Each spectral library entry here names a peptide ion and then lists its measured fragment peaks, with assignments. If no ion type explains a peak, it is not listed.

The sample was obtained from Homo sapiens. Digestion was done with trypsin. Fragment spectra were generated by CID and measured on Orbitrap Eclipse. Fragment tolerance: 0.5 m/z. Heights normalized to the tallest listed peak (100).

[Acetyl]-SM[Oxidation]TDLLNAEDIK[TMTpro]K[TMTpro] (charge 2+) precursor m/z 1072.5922
-----
451.31 ... 32 y1
493.09 ... 21 b4
606.16 ... 22 b5
656.50 ... 28 y6^2
713.63 ... 43 y7^2
770.20 ... 27 y8^2
826.72 ... 100 y9^2
883.58 ... 64 y2
884.66 ... 39 y2 isotope
904.29 ... 22 b8
996.64 ... 45 y3
1111.65 ... 31 y4
1112.62 ... 23 y4 isotope
1240.65 ... 34 y5
1241.69 ... 19 y5 isotope
1311.65 ... 21 y6
1425.74 ... 41 y7
-----
Certainty: 0.99

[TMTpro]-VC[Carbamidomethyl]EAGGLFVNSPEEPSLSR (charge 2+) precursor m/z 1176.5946
-----
559.33 ... 100 y5
688.30 ... 37 y6
693.28 ... 56 b3
764.29 ... 35 b4
821.22 ... 32 b5
878.35 ... 48 b6
914.39 ... 94 y8
991.49 ... 86 b7
1001.39 ... 55 y9
1115.46 ... 95 y10
1116.48 ... 41 y10 isotope
1138.51 ... 94 b8
1139.51 ... 70 b8 isotope
1214.53 ... 65 y11
1237.52 ... 80 b9
1351.58 ... 60 b10
1361.58 ... 76 y12
1362.61 ... 37 y12 isotope
1438.65 ... 60 b11
1588.61 ... 76 y15
1659.70 ... 51 y16
1660.66 ... 40 y16 isotope
1664.77 ... 33 b13
1793.73 ... 74 b14
1794.68 ... 36 b14 isotope
1948.70 ... 65 y18
1949.75 ... 51 y18 isotope
-----
Certainty: 0.99

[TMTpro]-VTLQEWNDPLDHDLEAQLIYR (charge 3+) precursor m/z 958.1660
-----
451.27 ... 10 y3
629.54 ... 18 y10^2
746.52 ... 10 b4
763.55 ... 21 y6
783.13 ... 16 y13-18^2
792.12 ... 100 y13^2
849.69 ... 8 y14^2
875.52 ... 21 b5
876.62 ... 9 b5 isotope
892.46 ... 16 y7
991.18 ... 11 b14^2
1005.60 ... 19 y8
1006.60 ... 9 y8 isotope
1055.67 ... 15 b15^2
1120.62 ... 23 y9
1121.66 ... 12 y9 isotope
1155.39 ... 11 b17^2
1175.71 ... 10 b7 or y19-18^2
1211.83 ... 11 b18^2
1257.66 ... 13 y10
1258.68 ... 9 y10 isotope
1290.67 ... 56 b8
1291.69 ... 29 b8 isotope
1349.91 ... 8 b20^2
1372.76 ... 9 y11
1582.82 ... 10 y13
1583.86 ... 8 y13 isotope
-----
Certainty: 0.99

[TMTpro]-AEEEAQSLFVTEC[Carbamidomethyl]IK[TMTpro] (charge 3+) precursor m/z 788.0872
-----
451.30 ... 100 y1
452.33 ... 17 y1 isotope
516.36 ... 9 b7-18^2
564.39 ... 28 y2
565.34 ... 8 y2 isotope
572.92 ... 29 b8-18^2
581.70 ... 10 b8^2
655.49 ... 54 b9^2
705.01 ... 77 b10^2
724.45 ... 36 y3
725.45 ... 13 y3 isotope
746.52 ... 15 b11-18^2
755.60 ... 31 b11^2
810.88 ... 26 b12-18^2
820.10 ... 14 b12^2
853.50 ... 15 y4
900.07 ... 21 b13^2
947.63 ... 7 b14-18^2
954.54 ... 23 y5
955.55 ... 8 y5 isotope
956.71 ... 29 b14^2
1162.54 ... 16 b8
1163.53 ... 8 b8 isotope
1309.61 ... 9 b9
1408.69 ... 9 b10
-----
Certainty: 0.99

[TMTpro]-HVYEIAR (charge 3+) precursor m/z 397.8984
-----
136.12 ... 9 imm Y
175.13 ... 3 y1
221.67 ... 23 b1^2
246.21 ... 4 y2
271.24 ... 23 b2^2
326.32 ... 10 y5^2
352.75 ... 19 b3^2
359.29 ... 19 y3
360.25 ... 3 y3 isotope
375.64 ... 15 y6^2
414.27 ... 5 a1
417.31 ... 21 b4^2
442.25 ... 100 b1
443.26 ... 14 b1 isotope
470.30 ... 3 y4-18
488.29 ... 64 y4
489.32 ... 12 y4 isotope
541.37 ... 22 b2
542.36 ... 4 b2 isotope
651.34 ... 76 y5
652.39 ... 17 y5 isotope
750.45 ... 8 y6
751.42 ... 3 y6 isotope
-----
Certainty: 0.99